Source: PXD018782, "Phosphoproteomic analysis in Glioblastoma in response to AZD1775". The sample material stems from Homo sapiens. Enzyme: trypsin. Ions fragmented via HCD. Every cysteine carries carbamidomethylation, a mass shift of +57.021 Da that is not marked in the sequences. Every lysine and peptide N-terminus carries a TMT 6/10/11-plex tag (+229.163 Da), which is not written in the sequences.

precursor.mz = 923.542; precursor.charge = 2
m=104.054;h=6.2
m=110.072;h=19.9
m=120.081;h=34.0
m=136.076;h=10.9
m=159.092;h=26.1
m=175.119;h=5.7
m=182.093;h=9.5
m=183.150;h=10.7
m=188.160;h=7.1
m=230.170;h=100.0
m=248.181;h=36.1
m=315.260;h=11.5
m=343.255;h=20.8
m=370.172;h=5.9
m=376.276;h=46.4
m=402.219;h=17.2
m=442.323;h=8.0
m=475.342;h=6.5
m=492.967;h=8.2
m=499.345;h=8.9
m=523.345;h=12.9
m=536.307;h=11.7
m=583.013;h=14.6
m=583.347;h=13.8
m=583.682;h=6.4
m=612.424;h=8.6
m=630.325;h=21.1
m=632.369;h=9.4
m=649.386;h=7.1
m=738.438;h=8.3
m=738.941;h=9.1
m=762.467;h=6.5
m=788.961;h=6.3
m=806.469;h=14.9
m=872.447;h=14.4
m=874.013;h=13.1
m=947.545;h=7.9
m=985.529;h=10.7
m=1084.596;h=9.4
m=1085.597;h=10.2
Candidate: GDLDLELVLLCK
Confidence: 0.99
Could also be: none in contention
Mods: only the fixed ones
Chemical formula: C77[13C]8H146N16[15N]2O24S
Monoisotopic mass: 1845.0687 Da
Matched intensity: 43%
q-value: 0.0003
Taxon: Homo sapiens
Measured neutral mass: 1845.069 Da
Fragment ions: {"tag ion": 230.17, "y1": 376.28, "b2": 402.22, "y2": 536.31, "b4": 630.33, "y3-NH3": 632.37, "y3": 649.39, "y4": 762.47, "b6": 872.45, "b7": 985.53, "b8": 1084.60, "b8 isotope": 1085.60}